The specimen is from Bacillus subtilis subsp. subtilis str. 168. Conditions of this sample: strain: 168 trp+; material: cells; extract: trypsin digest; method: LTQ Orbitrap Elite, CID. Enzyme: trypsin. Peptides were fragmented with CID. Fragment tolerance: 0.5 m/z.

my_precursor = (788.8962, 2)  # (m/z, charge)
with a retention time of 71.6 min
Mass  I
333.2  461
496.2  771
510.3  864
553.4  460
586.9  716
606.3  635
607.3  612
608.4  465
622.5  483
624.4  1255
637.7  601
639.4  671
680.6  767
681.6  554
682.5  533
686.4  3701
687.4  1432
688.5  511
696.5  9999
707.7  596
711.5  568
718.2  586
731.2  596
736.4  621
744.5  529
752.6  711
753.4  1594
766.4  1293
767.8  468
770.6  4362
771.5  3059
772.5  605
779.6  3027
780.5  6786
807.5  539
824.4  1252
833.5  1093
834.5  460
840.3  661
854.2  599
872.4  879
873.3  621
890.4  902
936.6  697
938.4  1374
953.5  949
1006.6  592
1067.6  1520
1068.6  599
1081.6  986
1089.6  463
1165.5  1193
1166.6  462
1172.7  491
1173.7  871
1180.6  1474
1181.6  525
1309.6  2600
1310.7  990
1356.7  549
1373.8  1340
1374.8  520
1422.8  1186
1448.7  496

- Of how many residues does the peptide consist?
  13 residues in total.

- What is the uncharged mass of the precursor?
  1575.778 Da, the result of (m/z minus 1.00728) times 2.

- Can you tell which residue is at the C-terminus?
  Residue: lysine (K).

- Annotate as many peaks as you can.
  333.2 -> y3, 496.2 -> y4, 624.4 -> y5, 824.4 -> y7, 938.4 -> y8, 1067.6 -> y9, 1180.6 -> y10, 1309.6 -> y11, 1422.8 -> y12, 510.3 -> b4, 639.4 -> b5, 953.5 -> b8, 1081.6 -> b9, 1373.8 -> b11, 606.3 -> y5-H2O, 622.5 -> b5-NH3, 936.6 -> b8-NH3, 1356.7 -> b11-NH3, 753.4 -> b6 or y6, 779.6 -> precursor-H2O²⁺, 1068.6 -> y9 isotope, 1181.6 -> y10 isotope, 1310.7 -> y11 isotope, 1374.8 -> b11 isotope

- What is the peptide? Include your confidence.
  [Delta:H(2)C(2)]-KLELENAEQYEGK
Conf.: 0.85

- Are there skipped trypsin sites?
  1 (after K1).

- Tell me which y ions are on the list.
  y3, y4, y5, y7, y8, y9, y10, y11 and y12.